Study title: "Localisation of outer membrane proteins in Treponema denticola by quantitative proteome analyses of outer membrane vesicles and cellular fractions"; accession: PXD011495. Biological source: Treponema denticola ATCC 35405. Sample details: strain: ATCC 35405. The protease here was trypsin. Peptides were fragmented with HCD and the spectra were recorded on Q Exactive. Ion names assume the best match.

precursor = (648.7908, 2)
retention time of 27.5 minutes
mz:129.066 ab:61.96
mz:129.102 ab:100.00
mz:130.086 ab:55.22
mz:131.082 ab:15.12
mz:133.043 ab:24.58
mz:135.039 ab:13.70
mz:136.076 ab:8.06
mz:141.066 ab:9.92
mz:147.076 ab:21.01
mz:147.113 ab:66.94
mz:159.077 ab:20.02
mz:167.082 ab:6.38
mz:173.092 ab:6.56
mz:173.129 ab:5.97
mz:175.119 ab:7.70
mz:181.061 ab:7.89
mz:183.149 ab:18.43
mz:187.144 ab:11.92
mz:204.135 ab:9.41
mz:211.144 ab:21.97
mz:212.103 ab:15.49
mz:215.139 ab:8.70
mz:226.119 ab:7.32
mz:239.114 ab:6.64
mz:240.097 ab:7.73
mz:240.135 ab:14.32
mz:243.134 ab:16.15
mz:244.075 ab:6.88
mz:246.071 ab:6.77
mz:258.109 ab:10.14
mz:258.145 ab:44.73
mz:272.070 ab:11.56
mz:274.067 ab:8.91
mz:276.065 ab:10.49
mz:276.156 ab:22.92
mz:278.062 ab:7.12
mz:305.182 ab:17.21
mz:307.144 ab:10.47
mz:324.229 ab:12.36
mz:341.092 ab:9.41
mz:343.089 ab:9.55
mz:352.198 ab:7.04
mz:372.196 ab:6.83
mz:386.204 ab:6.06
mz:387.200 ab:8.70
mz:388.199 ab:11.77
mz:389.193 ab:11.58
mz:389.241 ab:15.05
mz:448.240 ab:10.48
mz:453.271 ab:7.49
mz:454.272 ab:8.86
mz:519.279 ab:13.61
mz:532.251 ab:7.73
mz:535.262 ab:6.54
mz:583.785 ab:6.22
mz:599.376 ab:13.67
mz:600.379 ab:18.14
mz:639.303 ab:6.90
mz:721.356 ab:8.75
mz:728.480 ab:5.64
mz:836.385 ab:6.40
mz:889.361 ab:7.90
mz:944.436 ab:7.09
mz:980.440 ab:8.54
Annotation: [(129.102, "y(1)-18"), (147.113, "y(1)"), (130.086, "y(1)-17"), (159.077, "b(2)"), (305.182, "y(3)"), (212.103, "b(3)-18"), (131.082, "a(2)"), (519.279, "y(5)"), (448.240, "y(4)"), (141.066, "b(2)-18"), (204.135, "y(2)"), (721.356, "y(7)"), (980.440, "y(10)"), (836.385, "y(8)")]
Proposed peptides:
#1 ASASGSDAMAE[Methyl]TGK	90%
Modifications: methylation on E11 | Molecular formula: C50H85N15O23S | Error: +0.5 ppm | Matched intensity: 37% | Bonds covered: 9 of 13 | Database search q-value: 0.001 | Protein: V-type ATPase, K subunit (atpK, Q73M31) | Protein positions: 100-113 | Taxon: Treponema denticola | Stretches of unproven order: A1-S2, A3-S4, G5-S6, A8-M9